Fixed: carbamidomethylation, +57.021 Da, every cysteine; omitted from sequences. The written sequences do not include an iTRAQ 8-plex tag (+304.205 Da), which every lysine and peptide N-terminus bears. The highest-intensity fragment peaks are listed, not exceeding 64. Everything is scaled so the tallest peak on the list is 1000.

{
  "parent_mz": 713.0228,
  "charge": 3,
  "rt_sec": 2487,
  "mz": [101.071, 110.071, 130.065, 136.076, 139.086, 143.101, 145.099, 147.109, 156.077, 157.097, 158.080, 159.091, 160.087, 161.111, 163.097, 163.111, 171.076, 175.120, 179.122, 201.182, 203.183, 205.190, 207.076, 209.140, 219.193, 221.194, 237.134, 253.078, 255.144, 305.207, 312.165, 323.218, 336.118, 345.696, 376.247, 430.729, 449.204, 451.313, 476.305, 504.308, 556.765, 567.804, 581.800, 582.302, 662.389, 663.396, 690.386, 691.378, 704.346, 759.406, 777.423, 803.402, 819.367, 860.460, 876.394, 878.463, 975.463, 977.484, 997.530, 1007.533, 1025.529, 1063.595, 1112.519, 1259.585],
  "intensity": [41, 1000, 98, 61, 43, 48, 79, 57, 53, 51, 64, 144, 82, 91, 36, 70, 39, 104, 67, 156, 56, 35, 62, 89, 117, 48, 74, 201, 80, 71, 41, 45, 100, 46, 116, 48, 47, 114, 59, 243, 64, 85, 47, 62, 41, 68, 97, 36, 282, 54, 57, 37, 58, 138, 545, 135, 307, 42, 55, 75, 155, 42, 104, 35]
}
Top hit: AQWSTFHVGDGNFGGPR
Estimated probability: 0.99
Modified residues: only the fixed ones; Chemical formula: C89[13C]7H137N28[15N]O27; Intensity explained: 63%; Cleavages seen: 11 of 16; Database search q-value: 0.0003; Order taken from the database: G11-P16
Identified fragments: imm. Q 101.071, imm. H 110.071, int VG 157.097, imm. W 159.091, y1 175.120, int HV-CO 209.140, int HV 237.134, y2-NH3 255.144, y3-NH3 312.165, b1 376.247, b2 504.308, y11++ 556.765, b7++ 581.800, b7++ M+1 582.302, a3 662.389, b3 690.386, y7 704.346, b4-H2O 759.406, b4 777.423, y8 819.367, b5-H2O 860.460, y9 876.394, b5 878.463, y10 975.463, b6-H2O 1007.533, b6 1025.529, y11 1112.519, y12 1259.585

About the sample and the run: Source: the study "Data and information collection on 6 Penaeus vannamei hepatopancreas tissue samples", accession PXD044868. Sample organism: Penaeus vannamei. Recorded for this sample: material: hepatopancreas; treatment: white spot syndrome virus infection; time: 12 h post infection. Digested with trypsin. Instrument = Q Exactive HF.